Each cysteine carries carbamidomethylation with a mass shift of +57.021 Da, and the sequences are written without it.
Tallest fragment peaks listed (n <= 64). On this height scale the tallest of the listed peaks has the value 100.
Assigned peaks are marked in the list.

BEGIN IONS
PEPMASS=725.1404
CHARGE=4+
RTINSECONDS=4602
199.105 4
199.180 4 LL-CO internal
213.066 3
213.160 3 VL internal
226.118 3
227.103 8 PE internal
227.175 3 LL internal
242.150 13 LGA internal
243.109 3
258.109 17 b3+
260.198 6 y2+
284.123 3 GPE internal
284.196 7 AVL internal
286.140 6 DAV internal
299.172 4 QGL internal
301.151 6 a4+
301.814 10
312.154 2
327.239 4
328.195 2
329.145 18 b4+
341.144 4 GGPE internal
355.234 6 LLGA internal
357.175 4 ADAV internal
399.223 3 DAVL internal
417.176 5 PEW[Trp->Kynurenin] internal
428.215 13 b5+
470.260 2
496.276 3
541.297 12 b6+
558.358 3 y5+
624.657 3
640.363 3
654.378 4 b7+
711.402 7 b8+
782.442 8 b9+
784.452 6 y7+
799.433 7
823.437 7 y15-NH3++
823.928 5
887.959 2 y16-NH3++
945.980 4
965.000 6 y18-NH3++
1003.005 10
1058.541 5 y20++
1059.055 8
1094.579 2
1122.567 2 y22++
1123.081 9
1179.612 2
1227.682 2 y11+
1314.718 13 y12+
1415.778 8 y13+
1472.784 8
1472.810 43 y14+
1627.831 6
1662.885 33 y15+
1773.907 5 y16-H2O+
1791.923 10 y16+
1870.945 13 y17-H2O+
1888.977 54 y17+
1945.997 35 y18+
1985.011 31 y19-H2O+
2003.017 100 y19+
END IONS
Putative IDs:
1. AADAVLLGAIGGPEW[Trp->Kynurenin]GTSSTVRPEQGLLK	90%
Mods: oxidation to kynurenine on W15
Theoretical neutral mass: 2896.5294 Da
Precursor error: +1.1 ppm
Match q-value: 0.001
Protein's organism: Sordaria macrospora
Observed mass: 2896.532 Da
Residues the ladder does not order: A1-D3, S19-R22, P23-E24, Q25-L27, L28-K29

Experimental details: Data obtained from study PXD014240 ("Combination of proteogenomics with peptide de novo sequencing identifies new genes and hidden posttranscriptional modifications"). Organism(s): Sordaria macrospora. Digestion of the proteins employed trypsin.